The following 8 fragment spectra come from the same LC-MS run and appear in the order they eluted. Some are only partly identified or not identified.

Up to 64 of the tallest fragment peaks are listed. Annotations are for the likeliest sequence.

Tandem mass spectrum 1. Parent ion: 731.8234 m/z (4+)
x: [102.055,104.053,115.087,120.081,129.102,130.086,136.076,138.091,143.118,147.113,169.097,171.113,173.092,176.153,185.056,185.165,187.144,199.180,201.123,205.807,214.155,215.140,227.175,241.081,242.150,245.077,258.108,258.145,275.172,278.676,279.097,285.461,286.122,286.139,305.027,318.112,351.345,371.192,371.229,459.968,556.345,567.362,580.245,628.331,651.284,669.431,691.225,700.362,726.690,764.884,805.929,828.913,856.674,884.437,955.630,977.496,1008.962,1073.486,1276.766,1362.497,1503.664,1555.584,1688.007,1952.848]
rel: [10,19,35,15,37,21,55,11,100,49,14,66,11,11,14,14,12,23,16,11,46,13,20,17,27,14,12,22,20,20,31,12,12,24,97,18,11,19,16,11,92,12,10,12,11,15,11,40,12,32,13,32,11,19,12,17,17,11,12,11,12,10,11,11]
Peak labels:
- 102.06: imm(E)
- 104.05: imm(M)
- 129.10: y1-18
- 130.09: y1-17
- 136.08: imm(Y)
- 138.09: y2^2
- 143.12: a2
- 147.11: y1
- 169.10: internal PA
- 171.11: b2
- 187.14: internal TL-28
- 214.16: internal LQ-28
- 215.14: internal TL
- 242.15: internal LQ
- 245.08: internal ED
- 258.11: internal EQ
- 258.15: y2-17
- 275.17: y2
- 278.68: y5^2
- 279.10: internal YD
- 318.11: internal DMA
- 371.23: y3-17
- 556.35: y5
- 580.25: b5
- 651.28: b6
- 669.43: y6
- 700.36: y12^2
- 764.88: y13^2
- 828.91: y14^2
- 884.44: y15-18^2
Proposed peptide: AVYDMAEEDDEQEDDRDQTLPALQK [very likely, 90%]
Precursor error: -0.7 ppm | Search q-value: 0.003 | Species: Bacillus subtilis | Observed mass: 2923.264 Da

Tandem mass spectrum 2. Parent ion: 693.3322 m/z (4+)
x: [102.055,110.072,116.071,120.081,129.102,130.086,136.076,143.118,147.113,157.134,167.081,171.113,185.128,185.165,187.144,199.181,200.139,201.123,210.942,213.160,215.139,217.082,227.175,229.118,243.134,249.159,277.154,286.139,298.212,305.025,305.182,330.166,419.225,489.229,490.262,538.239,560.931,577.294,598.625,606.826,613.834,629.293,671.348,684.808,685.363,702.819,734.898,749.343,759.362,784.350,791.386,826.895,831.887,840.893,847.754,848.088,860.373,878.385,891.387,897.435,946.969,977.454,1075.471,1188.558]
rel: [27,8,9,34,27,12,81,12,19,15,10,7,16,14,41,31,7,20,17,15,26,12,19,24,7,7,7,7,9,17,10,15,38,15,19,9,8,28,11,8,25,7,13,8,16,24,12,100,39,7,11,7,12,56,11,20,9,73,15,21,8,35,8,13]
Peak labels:
- 102.06: imm(E)
- 129.10: y1-18
- 130.09: y1-17
- 136.08: imm(Y)
- 147.11: y1
- 157.13: a2
- 185.13: b2
- 185.17: internal IV-28
- 200.14: y2-18
- 201.12: y2-17
- 213.16: internal IV
- 215.14: internal EL-28
- 217.08: internal SE
- 229.12: internal VE
- 243.13: internal EL
- 249.16: internal LY-28
- 277.15: internal LY
- 286.14: internal VEG
- 305.18: y3
- 330.17: internal ISE
- 419.23: y5
- 489.23: y11^2
- 490.26: y6
- 538.24: b10^2
- 577.29: y7
- 629.29: b12-18^2
- 702.82: b13^2
- 749.34: y9
- 759.36: b14^2
- 831.89: b15-18^2
- 840.89: b15^2
- 860.37: y10-18
- 878.39: y10
- 891.39: b8
- 897.44: b16^2
- 946.97: b17^2
- 977.45: y11
- 1075.47: b10
- 1188.56: b11
Proposed peptide: LADC[+71.0371]SSKDPSISELYIVEGDSAGGSAK [very likely, 90%]
Species: Bacillus subtilis | Observed mass: 2769.300 Da

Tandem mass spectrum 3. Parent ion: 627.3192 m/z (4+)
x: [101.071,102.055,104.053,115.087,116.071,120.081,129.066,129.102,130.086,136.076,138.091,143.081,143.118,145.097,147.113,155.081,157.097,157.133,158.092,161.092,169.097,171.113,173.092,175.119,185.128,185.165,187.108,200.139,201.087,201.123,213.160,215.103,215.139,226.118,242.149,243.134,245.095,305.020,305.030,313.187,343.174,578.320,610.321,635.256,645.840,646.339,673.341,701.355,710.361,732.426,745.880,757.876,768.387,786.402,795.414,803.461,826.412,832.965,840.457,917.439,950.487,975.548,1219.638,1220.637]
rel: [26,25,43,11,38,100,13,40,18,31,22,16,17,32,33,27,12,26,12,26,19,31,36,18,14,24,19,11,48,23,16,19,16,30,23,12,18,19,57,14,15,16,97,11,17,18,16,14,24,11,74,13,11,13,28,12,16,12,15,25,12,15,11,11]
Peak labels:
- 101.07: imm(Q)
- 102.06: imm(E)
- 104.05: imm(M)
- 129.10: y1-18
- 130.09: y1-17
- 145.10: a2
- 147.11: y1
- 155.08: b2-18
- 173.09: b2
- 226.12: b3-18
- 313.19: internal ALQ
- 578.32: y12-64^2
- 610.32: y12^2
- 645.84: y13^2
- 646.34: y13^2 iso1
- 701.36: y14-18^2
- 710.36: y14^2
- 732.43: y7
- 745.88: y15^2
- 768.39: b8-18
- 786.40: b8
- 795.41: y16^2
- 803.46: y8
- 917.44: b9
- 975.55: y10
- 1219.64: y12
- 1220.64: y12 iso1
Proposed peptide: ATALQTAEMVAEAPM(+15.99)TAAALESGKK [very likely, 90%]
Precursor error: +0.9 ppm | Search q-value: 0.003 | Species: Bacillus subtilis | Observed mass: 2505.248 Da

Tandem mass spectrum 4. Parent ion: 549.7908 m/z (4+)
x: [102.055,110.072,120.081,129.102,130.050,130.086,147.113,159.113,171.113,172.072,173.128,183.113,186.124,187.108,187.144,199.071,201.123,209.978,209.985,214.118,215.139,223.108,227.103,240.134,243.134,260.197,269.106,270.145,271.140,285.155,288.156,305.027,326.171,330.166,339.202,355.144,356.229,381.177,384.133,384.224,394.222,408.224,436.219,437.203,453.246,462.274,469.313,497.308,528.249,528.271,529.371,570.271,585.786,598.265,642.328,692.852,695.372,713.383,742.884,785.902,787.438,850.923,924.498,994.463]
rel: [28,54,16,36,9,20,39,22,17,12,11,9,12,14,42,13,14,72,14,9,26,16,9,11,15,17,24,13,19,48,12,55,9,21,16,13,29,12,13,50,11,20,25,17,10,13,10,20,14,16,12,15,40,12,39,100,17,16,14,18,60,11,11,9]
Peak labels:
- 102.06: imm(E)
- 110.07: imm(H)
- 129.10: y1-18
- 130.09: y1-17
- 147.11: y1
- 159.11: internal SV-28
- 171.11: b2
- 172.07: internal GN
- 173.13: internal VT-28
- 183.11: internal VT-18
- 186.12: internal NV-28
- 187.11: internal SV
- 187.14: internal TL-28
- 201.12: internal VT
- 214.12: internal NV
- 215.14: internal TL
- 227.10: internal PE
- 243.13: internal LE
- 260.20: y2
- 269.11: internal MH
- 270.15: internal SVT-18
- 271.14: internal GNV
- 285.16: b3
- 288.16: internal SVT
- 326.17: internal PEV
- 330.17: internal LES
- 356.23: a4
- 384.13: internal DMH
- 384.22: b4
- 394.22: y7^2
- 462.27: y4
- 469.31: a5
- 497.31: b5
- 528.25: internal PEVAM
- 528.27: y9^2
- 585.79: y10^2
- 642.33: y11^2
- 692.85: y12^2
- 695.37: b7-18
- 713.38: b7
- 785.90: y14^2
- 787.44: y7
- 924.50: y8
Proposed peptide: LGNVLESVTLDMHPEVAMIK [near certain, 99%]
Precursor error: +0.5 ppm | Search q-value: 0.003 | Species: Bacillus subtilis | Observed mass: 2195.134 Da

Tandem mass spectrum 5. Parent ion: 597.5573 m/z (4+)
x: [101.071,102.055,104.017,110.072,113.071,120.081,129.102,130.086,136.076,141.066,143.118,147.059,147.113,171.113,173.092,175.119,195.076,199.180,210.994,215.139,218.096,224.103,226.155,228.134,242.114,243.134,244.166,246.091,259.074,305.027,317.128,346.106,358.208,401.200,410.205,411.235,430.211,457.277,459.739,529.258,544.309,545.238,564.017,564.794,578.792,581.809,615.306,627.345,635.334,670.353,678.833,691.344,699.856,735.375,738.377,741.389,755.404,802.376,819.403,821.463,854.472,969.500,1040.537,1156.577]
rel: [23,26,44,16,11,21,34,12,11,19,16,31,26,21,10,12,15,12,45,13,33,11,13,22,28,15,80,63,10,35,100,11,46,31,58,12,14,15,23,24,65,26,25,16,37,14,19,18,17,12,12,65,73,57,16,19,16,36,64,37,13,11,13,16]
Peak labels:
- 101.07: imm(Q)
- 102.06: imm(E)
- 129.10: y1-18
- 130.09: y1-17
- 143.12: internal AV-28
- 147.06: a1
- 147.11: y1
- 171.11: internal AV
- 215.14: internal LE-28
- 218.10: a2
- 226.16: y2-18
- 228.13: internal VQ
- 243.13: internal LE
- 244.17: y2
- 246.09: b2
- 317.13: b3
- 358.21: y3
- 401.20: y7-18^2
- 410.21: y7^2
- 430.21: b4
- 457.28: y4
- 459.74: y8^2
- 529.26: b10^2
- 544.31: y5
- 545.24: b5
- 578.79: b11^2
- 627.35: y6-64
- 635.33: b12^2
- 691.34: y6
- 699.86: b13^2
- 735.38: b14^2
- 755.40: y7-64
- 802.38: y7-17
- 819.40: y7
- 854.47: y8-64
- 1156.58: b11
Proposed peptide: C[+71.0371]AAIDLAGRDVLEAVQM[+15.9949]SVNPK [very likely, 90%]
Species: Bacillus subtilis | Observed mass: 2386.200 Da

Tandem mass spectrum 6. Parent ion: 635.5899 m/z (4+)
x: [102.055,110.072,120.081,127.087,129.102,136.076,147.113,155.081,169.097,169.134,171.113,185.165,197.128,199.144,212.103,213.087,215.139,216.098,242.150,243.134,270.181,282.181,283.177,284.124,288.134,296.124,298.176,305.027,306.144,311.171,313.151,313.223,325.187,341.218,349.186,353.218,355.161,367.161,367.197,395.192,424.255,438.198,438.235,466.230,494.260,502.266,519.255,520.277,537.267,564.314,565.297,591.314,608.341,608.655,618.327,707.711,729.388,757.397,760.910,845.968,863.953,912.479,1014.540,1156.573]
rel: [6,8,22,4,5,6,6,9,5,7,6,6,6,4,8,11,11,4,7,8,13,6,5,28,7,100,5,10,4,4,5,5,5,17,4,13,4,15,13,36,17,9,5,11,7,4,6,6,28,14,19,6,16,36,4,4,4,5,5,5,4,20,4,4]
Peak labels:
- 110.07: imm(H)
- 120.08: imm(F)
- 129.10: y1-18
- 147.11: y1
- 212.10: internal PGG
- 288.13: b3-18
- 298.18: internal TPV
- 306.14: b3
- 311.17: internal VPGG
- 502.27: b5-18
- 520.28: b5
- 564.31: y10^2
- 608.66: y18^3
- 707.71: y21^3
- 757.40: y14^2
- 863.95: y17^2
- 912.48: y18^2
- 1014.54: y9
Proposed peptide: ASFITPVPGGVGPMTITMLAHNTVK [very likely, 90%]
Precursor error: -1.3 ppm | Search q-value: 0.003 | Species: Bacillus subtilis | Observed mass: 2538.330 Da

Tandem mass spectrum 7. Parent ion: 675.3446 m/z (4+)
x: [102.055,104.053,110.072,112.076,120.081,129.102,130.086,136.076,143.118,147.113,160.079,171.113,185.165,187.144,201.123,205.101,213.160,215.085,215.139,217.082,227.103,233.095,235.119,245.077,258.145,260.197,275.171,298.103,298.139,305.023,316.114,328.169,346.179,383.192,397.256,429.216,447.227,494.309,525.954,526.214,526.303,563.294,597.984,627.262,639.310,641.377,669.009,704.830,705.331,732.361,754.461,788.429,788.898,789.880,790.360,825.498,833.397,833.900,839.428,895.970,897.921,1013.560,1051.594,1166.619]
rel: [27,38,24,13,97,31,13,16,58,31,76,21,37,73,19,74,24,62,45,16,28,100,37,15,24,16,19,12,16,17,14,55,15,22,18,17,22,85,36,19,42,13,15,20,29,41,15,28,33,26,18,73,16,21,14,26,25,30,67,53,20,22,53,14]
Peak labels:
- 102.06: a1
- 104.05: imm(M)
- 110.07: imm(H)
- 120.08: imm(F)
- 217.08: a2
- 245.08: b2
- 298.10: b3-18
- 316.11: b3
- 525.95: y15^3
- 788.43: y15^2
- 1013.56: y9
Proposed peptide: EDAFNQTFAVPSAGIHPGMVPLLMR [toss-up, 60%]
Observed mass: 2697.349 Da

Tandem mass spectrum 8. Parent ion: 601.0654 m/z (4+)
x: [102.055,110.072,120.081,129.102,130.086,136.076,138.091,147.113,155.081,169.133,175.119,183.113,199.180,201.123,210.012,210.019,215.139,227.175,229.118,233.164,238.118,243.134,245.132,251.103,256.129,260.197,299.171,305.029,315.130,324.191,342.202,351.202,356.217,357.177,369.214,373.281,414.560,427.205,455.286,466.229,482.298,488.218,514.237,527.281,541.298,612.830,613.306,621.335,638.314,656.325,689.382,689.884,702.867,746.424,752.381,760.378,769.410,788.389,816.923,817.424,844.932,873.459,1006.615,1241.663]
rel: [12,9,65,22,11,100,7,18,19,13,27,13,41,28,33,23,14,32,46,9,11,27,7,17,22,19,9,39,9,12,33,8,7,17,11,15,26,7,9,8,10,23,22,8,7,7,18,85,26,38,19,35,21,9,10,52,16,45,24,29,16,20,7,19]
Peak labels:
- 102.06: a1
- 110.07: imm(H)
- 120.08: imm(F)
- 136.08: imm(Y)
- 155.08: internal PG
- 175.12: y1
- 199.18: internal LI-28
- 201.12: a2
- 215.14: internal TL
- 227.18: internal LI
- 229.12: b2
- 238.12: internal PGT-18
- 243.13: internal LE
- 256.13: internal PGT
- 299.17: internal NAL
- 315.13: internal ENA
- 324.19: b3-18
- 342.20: b3
- 357.18: internal LEN
- 369.21: internal PGTL
- 414.56: y11^3
- 427.21: y3
- 482.30: internal PGTLL
- 514.24: y4
- 613.31: y5
- 621.34: y11^2
- 638.31: b6-18
- 656.33: b6
- 702.87: y12^2
- 752.38: b7-17
- 760.38: y6
- 769.41: b7
- 816.92: y14^2
- 817.42: y14^2 iso1
- 873.46: y7
- 1241.66: y11
Proposed peptide: EVLENALIDYPGTLLFVSHDR [near certain, 99%]
Precursor error: -0.0 ppm | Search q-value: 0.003 | Species: Bacillus subtilis | Observed mass: 2400.232 Da

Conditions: This sample is of Bacillus subtilis subsp. subtilis str. 168 origin. Whole-cell crosslinking mass spectrometry maps protein-protein interactions in Bacillus subtilis. Cells were crosslinked in suspension with the cleavable crosslinker DSSO, lysed, and this dataset covers the cell debris (insoluble) proteome, digested, enriched and fractionated by strong cation exchange and peptide size exclusion chromatography. Interactions were used to validate AlphaFold-Multimer structural models. The sample: strain: 168; material: cell debris (insoluble fraction); treatment: in-cell crosslinking with DSSO; fraction: SCX 3, SEC 7. Proteins were subjected to digestion with trypsin. Spectra were acquired on Q Exactive HF.